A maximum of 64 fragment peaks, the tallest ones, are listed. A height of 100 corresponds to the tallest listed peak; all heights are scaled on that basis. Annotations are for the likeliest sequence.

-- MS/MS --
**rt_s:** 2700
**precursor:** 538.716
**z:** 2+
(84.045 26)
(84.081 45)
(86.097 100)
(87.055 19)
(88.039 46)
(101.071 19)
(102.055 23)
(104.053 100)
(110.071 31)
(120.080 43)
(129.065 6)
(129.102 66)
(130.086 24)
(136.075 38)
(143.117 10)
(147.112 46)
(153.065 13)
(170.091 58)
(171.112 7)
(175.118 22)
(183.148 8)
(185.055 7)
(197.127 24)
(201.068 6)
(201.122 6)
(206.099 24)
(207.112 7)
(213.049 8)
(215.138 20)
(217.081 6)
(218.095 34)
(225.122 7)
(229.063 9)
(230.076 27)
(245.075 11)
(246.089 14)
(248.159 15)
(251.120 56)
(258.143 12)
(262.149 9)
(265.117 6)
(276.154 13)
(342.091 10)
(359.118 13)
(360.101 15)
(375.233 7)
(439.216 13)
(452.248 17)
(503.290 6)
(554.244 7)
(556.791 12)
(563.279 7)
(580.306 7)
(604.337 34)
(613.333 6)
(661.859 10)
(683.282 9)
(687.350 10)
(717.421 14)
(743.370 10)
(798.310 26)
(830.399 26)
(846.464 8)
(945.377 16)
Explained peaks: imm(E-H2O) (84.05), imm(K-NH3) (84.08), imm(D) (88.04), imm(E) (102.06), imm(M) (104.05), imm(F) (120.08), y1-H2O (129.10), y1-NH3 (130.09), imm(Y) (136.08), y1 (147.11), a2 (251.12), y2-H2O (258.14), y2 (276.15), internal DED-H2O (342.09), internal DED (360.10), y3 (439.22), y4 (554.24), y5 (683.28), y6 (798.31), y7 (945.38)
Sequence: MFDEDYEK [confident]
Formula: C47H65N9O18S
Monoisotopic mass: 1075.4168 Da
Matched intensity: 47%
Bonds covered: 7 of 7
From protein: Sulfotransferase (SULT1C4, A0A671YMK0)
Taxon: Sparus aurata
Neutral mass: 1075.417 Da
Probably co-isolated: NMSYQGFTK, charge 2, m/z 538.25; its peaks: b2 (246.09), y2 (248.16), y4 (452.25), y5 (580.31), y6 (743.37), y7 (830.40)

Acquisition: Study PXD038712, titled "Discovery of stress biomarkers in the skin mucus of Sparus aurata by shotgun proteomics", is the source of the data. The sample was obtained from Sparus aurata. Sample conditions: material: skin mucus; treatment: hypoxia. Proteins were subjected to digestion with trypsin. Run on Q Exactive.